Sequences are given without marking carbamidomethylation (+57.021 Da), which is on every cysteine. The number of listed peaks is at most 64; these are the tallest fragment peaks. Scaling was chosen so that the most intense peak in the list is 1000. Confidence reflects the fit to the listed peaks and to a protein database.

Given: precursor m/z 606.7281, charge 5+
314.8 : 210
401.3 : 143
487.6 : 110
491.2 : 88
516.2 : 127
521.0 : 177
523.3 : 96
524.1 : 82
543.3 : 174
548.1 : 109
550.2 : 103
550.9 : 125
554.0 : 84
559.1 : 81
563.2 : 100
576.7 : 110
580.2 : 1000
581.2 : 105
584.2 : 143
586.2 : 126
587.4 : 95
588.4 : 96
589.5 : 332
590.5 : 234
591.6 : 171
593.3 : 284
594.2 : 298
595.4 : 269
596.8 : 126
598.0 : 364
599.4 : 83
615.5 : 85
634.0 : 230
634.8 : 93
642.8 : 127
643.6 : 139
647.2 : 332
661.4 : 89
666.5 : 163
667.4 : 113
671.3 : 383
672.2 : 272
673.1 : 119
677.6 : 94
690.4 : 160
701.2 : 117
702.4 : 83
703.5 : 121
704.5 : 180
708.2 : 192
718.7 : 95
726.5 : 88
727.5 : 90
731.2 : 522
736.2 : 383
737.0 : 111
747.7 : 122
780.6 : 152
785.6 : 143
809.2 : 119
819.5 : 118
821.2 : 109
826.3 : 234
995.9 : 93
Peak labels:
  671.3 y(12)++
  736.2 y(13)++ +E
  785.6 y(14)++ +V
  821.2 y(15)++ +A
  580.2 y(16)+++ +P
  731.2 b(15)++
  780.6 b(16)++ +V
Proposed sequence: LGFAVAHAIDPEAPAVEGLEPEATELARR
Chance of being right: 90%
Modifications: none
Formula: C134H213N37O43
Monoisotopic mass: 3028.5618 Da
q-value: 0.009
Observed mass: 3028.604 Da
Stretches of unproven order: L1-A13, G18-R29

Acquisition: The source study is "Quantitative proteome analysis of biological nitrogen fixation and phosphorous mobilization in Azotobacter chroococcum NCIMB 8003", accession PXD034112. Sample conditions: organism: Azotobacter chroococcum; strain: NCIMB 8003; material: cells. The digestion used trypsin. Instrument: Orbitrap Fusion (fragmentation by CID). The fragment scans are low resolution (about ±0.5 m/z).